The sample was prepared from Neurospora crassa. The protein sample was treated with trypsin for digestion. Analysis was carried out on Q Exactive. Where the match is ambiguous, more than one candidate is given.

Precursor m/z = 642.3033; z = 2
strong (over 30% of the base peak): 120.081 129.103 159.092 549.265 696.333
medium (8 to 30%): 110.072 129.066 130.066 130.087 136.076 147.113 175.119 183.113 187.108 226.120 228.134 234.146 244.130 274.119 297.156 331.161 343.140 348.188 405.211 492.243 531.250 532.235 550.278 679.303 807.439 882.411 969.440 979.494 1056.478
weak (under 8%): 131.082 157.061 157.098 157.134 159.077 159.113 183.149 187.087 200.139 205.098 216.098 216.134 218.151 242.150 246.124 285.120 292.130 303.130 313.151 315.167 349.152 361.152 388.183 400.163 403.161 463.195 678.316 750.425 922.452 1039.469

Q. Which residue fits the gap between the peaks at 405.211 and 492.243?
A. Here the gap is 87.032, a match for serine (S) with its residue mass of 87.032.

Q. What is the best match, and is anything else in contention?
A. AGVSSWFGSGNSK
Certainty: 0.99

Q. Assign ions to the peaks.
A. immonium F = 120.08 | b(2) = 129.07 | y(1)-H2O = 129.10 | y(1)-NH3 = 130.09 | y(1) = 147.11 | internal-GV = 157.10 | immonium W = 159.09 | internal-VS-CO = 159.11 | internal-VS = 187.11 | a(3) = 200.14 | internal-FG = 205.10 | y(2)-H2O = 216.13 | internal-GVS-H2O = 226.12 | b(3) = 228.13 | y(2) = 234.15 | internal-GVS = 244.13 | internal-SW-CO = 246.12 | internal-SW = 274.12 | internal-FGS = 292.13 | b(4)-H2O = 297.16 | b(4) = 315.17 | y(3)-NH3 = 331.16 | internal-SSW-H2O = 343.14 | y(3) = 348.19 | internal-FGSG = 349.15 | internal-SSW = 361.15 | y(4)-NH3 = 388.18 | y(4) = 405.21 | y(5) = 492.24 | y(6)-H2O = 531.25 | y(6)-NH3 = 532.24 | y(6) = 549.27 | y(7)-H2O = 678.32 | y(7)-NH3 = 679.30 | y(7) = 696.33 | y(8) = 882.41 | y(9) = 969.44 | y(10) = 1056.48